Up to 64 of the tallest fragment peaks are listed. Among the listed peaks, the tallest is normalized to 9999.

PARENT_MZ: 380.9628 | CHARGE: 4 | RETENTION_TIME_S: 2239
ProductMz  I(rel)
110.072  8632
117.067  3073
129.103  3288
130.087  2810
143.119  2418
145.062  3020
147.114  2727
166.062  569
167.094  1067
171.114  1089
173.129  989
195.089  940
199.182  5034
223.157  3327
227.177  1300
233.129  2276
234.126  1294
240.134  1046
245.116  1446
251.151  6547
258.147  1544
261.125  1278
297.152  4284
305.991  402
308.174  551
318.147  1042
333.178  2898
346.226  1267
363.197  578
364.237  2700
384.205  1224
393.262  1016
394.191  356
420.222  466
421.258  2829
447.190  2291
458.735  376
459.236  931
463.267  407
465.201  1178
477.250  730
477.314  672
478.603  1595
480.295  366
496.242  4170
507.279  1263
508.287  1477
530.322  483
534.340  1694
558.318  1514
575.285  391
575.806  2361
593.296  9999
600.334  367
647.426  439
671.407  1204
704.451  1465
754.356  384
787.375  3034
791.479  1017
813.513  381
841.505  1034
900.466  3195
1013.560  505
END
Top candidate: SGLIHIIGHPYGEK - very strong
Molecular formula: C70H109N19O19
Error: +4.8 ppm
Bond coverage: 12 of 13
Source protein: Serine protease FAM111A (FAM111A, Q96PZ2)
Residues: 466-479
Protein's organism: Homo sapiens
Peak labels: 593.30 y5 | 110.07 imm(H) | 251.15 internal-IH | 199.18 internal-LI-28 | 297.15 y5^2+ | 496.24 y4 | 223.16 internal-IH-28 | 129.10 y1-18 | 900.47 y8 | 117.07 a2 | 787.38 y7 | 145.06 b2 | 333.18 y3 | 421.26 internal-GLIH | 130.09 y1-17 | 147.11 y1 | 364.24 internal-LIH | 143.12 internal-GL-28 | 575.81 y10^2+ | 447.19 internal-PYGE | 233.13 internal-PY-28 | 478.60 y13^3+ | 258.15 b3 | 508.29 b5 | 227.18 internal-LI | 261.13 internal-PY | 507.28 y9^2+ | 384.21 y10^3+ | 171.11 internal-GL | 167.09 y3^2+ | 240.13 b3-18 | 318.15 internal-PYG | 791.48 b8 | 195.09 internal-GH | 308.17 internal-IGH | 1013.56 y9 | 575.29 y5-18 | 480.30 a5 | 394.19 y7^2+

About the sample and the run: The sample analysed here came from Homo sapiens. The method of fragmentation was HCD.